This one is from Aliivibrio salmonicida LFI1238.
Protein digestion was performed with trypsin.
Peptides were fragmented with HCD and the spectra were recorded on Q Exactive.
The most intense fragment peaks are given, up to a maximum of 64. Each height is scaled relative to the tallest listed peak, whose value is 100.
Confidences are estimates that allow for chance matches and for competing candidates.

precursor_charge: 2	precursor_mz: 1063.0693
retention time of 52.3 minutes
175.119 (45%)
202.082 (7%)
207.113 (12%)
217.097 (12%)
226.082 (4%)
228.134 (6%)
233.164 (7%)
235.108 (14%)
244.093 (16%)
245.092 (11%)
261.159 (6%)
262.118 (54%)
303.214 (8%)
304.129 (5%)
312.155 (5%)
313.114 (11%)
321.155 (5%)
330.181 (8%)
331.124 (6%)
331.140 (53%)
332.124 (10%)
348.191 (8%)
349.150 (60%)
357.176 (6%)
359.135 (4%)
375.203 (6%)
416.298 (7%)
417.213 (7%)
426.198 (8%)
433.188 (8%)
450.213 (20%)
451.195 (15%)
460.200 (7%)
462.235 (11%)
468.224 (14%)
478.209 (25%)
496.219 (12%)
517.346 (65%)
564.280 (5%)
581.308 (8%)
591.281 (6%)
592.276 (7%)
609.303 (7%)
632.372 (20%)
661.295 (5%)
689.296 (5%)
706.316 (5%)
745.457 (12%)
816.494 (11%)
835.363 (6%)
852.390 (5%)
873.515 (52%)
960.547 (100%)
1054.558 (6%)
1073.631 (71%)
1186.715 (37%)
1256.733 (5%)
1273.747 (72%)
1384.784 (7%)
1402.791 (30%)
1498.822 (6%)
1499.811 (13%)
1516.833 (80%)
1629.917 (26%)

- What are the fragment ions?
  175.119 (y_1), 202.082 (internal NS), 207.113 (internal SF-CO), 217.097 (internal SF-H2O), 226.082 (internal NE-H2O), 228.134 (internal IN), 233.164 (internal FI-CO), 235.108 (internal SF), 244.093 (internal NE), 245.092 (b_2-NH3), 261.159 (internal FI), 262.118 (b_2), 303.214 (y_2), 313.114 (internal NES-H2O), 321.155 (a_3), 330.181 (internal SFI-H2O), 331.124 (internal NES), 331.140 (b_3-H2O), 332.124 (b_3-NH3), 348.191 (internal SFI), 349.150 (b_3), 357.176 (internal INE), 375.203 (internal FIN), 416.298 (y_3), 462.235 (internal NSFI), 468.224 (a_4), 478.209 (b_4-H2O), 496.219 (b_4), 517.346 (y_4), 581.308 (a_5), 592.276 (b_5-NH3), 609.303 (b_5), 632.372 (y_5), 706.316 (b_6-NH3), 745.457 (y_6), 816.494 (y_7), 835.363 (b_7-NH3), 852.390 (b_7), 873.515 (y_8), 960.547 (y_9), 1054.558 (parent-NH3++), 1073.631 (y_10), 1186.715 (y_11), 1273.747 (y_12), 1384.784 (y_13-H2O), 1402.791 (y_13), 1498.822 (y_14-H2O), 1499.811 (y_14-NH3), 1516.833 (y_14), 1629.917 (y_15)

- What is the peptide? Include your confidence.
  FNSFINESLLSGAIDTLKR (confidence 0.99)